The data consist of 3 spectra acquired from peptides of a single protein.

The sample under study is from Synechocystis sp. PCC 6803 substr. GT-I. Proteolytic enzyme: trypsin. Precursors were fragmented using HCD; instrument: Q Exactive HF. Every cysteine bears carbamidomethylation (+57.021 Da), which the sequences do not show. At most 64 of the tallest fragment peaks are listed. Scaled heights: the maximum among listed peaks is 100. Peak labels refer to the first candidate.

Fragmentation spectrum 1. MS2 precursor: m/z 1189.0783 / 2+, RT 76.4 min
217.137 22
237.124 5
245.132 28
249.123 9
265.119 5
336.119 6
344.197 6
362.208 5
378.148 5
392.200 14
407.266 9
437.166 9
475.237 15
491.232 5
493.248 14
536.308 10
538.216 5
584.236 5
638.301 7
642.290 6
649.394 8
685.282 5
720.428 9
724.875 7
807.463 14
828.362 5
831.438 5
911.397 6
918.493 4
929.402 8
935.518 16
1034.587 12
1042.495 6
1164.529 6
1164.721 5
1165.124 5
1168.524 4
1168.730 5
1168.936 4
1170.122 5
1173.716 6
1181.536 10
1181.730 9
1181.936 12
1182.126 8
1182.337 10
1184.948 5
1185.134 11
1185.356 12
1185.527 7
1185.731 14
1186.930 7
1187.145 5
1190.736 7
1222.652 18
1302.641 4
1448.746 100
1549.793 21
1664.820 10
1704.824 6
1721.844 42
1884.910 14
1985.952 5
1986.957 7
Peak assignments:
217.14  a2+
237.12  internal-TY-CO
245.13  b2+
249.12  internal-FT
265.12  internal-TY
336.12  internal-YGD
344.20  internal-LFT-H2O
362.21  internal-LFT
392.20  b3+
407.27  y3+
437.17  internal-TYGD
475.24  b4-H2O+
493.25  b4+
536.31  y4+
638.30  b5-H2O+
642.29  internal-PEGMVQ
649.39  y5+
720.43  y6+
724.88  y13++
807.46  y7+
828.36  b7+
911.40  b8-H2O+
918.49  y8-NH3+
929.40  b8+
935.52  y8+
1034.59  y9+
1222.65  y11+
1448.75  y13+
1549.79  y14+
1664.82  y15+
1704.82  y16-NH3+
1721.84  y16+
1884.91  y17+
1985.95  y18+
1986.96  y18+ iso1
Proposed sequence: MLFTYGDTPEGMVQSALEFIK
Confidence in the match: near certain, 99%

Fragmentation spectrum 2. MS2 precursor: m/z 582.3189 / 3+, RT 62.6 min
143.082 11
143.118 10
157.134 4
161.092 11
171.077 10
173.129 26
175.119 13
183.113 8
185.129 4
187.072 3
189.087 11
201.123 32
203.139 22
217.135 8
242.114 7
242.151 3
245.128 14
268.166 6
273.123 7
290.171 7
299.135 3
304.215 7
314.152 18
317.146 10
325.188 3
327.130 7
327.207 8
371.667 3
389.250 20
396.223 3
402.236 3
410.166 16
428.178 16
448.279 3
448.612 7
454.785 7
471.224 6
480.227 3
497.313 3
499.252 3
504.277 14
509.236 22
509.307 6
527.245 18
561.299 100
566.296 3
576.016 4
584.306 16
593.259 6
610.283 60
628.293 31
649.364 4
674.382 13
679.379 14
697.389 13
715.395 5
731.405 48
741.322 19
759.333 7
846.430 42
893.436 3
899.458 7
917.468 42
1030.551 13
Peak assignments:
157.13  internal-IA-CO
161.09  a2+
171.08  b2-H2O+
175.12  y1+
185.13  internal-IA
187.07  internal-AD
189.09  b2+
242.11  b3-H2O+
242.15  internal-AGI
299.14  b4-H2O+
317.15  b4+
389.25  y3+
504.28  y4+
561.30  y5+
584.31  b7-H2O+
649.36  y13-H2O++
674.38  y6+
697.39  b8-H2O+
715.40  b8+
731.41  y7+
846.43  y8+
899.46  y9-H2O+
917.47  y9+
1030.55  y10+
Proposed sequence: STAGIATLLADGIGDTIR
Confidence in the match: near certain, 99%

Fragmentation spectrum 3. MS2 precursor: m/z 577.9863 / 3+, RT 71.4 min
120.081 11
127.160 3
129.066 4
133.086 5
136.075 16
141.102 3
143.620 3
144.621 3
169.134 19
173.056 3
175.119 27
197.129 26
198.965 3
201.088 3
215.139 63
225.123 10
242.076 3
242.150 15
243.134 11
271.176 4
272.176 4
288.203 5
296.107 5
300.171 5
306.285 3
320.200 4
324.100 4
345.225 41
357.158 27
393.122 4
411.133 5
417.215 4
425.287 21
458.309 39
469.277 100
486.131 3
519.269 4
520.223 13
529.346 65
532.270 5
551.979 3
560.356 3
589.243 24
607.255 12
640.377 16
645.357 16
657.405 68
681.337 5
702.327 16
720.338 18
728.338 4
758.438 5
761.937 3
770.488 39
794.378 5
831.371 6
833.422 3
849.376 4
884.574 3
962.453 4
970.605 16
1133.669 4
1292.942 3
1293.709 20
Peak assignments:
136.08  imm Y
169.13  internal-PV-CO
175.12  y1+
197.13  internal-PV
215.14  a2+
225.12  b2-H2O+
242.15  internal-LQ
243.13  b2+
271.18  y2-NH3+
288.20  y2+
296.11  internal-CY-CO
324.10  internal-CY
345.23  y3+
357.16  internal-PVC
393.12  internal-CYS-H2O
411.13  internal-CYS
458.31  y4+
520.22  internal-PVCY
529.35  y5+
607.26  internal-PVCYS
640.38  y6-NH3+
657.41  y6+
720.34  internal-PVCYSI
770.49  y7+
831.37  b7-H2O+
849.38  b7+
970.61  y9+
1133.67  y10+
1293.71  y11+
Proposed sequence: EIPVCYSILQALGLR
Confidence in the match: near certain, 99%

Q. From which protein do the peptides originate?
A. 4-hydroxy-3-methylbut-2-en-1-yl diphosphate synthase (ferredoxin) (ispG, P73672).

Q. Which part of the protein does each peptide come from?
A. MLFTYGDTPEGMVQSALEFIK (183-203), STAGIATLLADGIGDTIR (262-279), EIPVCYSILQALGLR (289-303).

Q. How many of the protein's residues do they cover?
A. Coverage by residue: 54 of 403 (13%).